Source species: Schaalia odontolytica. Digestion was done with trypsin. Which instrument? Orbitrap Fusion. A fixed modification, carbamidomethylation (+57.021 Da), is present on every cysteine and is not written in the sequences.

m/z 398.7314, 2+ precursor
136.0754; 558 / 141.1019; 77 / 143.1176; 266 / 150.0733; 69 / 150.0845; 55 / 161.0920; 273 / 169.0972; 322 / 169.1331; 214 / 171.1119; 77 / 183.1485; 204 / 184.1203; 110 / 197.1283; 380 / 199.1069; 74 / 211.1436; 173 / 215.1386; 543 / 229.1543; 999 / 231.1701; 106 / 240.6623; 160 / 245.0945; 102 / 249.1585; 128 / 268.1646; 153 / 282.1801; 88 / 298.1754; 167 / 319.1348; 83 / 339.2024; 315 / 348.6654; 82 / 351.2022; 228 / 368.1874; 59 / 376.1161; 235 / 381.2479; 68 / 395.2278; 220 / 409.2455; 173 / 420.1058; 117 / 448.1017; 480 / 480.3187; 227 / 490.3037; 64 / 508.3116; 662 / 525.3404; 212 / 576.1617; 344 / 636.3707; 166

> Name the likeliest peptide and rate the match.
VPTPIQAA (fairly high, 95%)

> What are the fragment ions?
  161.0920 y2
  197.1283 b2
  298.1754 b3
  395.2278 b4
  508.3116 b5
  636.3707 b6
  490.3037 b5-H2O
  169.1331 a2
  480.3187 a5
  339.2024 int. PIQ
  409.2455 int. PTPI

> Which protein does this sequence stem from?
RNA helicase (FOC40_05715, A0A857A9S5), residues 67 to 74; the same sequence is also encoded elsewhere (other genes: 3).

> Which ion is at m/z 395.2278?
m/z 395.2278: b4, the first 4 residues (VPTP), charge 1+.

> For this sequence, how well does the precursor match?
The mass error is -1.0 ppm, as the calculated m/z is 398.7318.

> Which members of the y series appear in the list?
y2.